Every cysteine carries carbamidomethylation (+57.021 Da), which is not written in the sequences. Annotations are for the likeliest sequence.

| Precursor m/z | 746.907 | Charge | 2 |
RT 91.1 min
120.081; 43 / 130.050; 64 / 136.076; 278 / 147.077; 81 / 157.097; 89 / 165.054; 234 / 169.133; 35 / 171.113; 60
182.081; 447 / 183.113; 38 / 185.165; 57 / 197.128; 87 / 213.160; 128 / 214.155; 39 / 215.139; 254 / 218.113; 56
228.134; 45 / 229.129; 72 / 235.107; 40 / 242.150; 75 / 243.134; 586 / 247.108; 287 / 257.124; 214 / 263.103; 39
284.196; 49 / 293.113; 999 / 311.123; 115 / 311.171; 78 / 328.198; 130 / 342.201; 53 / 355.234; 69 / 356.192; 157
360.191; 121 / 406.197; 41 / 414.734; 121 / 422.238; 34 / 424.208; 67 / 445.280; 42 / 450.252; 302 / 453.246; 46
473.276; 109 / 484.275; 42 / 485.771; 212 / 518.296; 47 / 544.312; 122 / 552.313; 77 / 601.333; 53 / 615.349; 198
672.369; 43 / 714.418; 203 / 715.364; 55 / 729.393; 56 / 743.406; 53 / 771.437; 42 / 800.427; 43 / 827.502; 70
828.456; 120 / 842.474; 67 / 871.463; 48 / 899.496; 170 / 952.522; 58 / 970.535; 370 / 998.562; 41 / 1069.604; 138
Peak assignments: 136.08 (imm(Y)), 157.10 (b2+), 182.08 (y1+), 228.13 (b3+), 242.15 (internal AAV), 257.12 (internal GAGA), 284.20 (internal AVL), 293.11 (y2-H2O+), 311.12 (y2+), 328.20 (a5+), 342.20 (internal VLE), 355.23 (internal LAAV), 356.19 (b5+), 360.19 (internal PVY), 406.20 (y3-H2O+), 424.21 (y3+), 453.25 (b6+), 473.28 (internal PVYL), 544.31 (internal PVYLA), 552.31 (b7+), 615.35 (internal PVYLAA), 828.46 (b9+), 899.50 (b10+), 952.52 (b11-H2O+), 970.54 (b11+), 1069.60 (b12+)
Proposed sequence: VGAGAPVYLAAVLEY - 99%
Modified residues: none | Molecular formula: C71H109N15O20 | Matched intensity: 53% | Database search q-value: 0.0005 | Residues whose order the peaks leave open: V1-G2, G4-A5, Y8-L9

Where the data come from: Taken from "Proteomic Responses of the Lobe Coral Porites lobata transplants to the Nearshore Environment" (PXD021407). Organism: Porites lobata. Recorded for this sample: material: coral fragment; extract: host S9 post-mitochondrial protein fraction, tryptic digest. Digestion of the proteins employed trypsin. Instrument used: Q Exactive. Fragmentation used: HCD.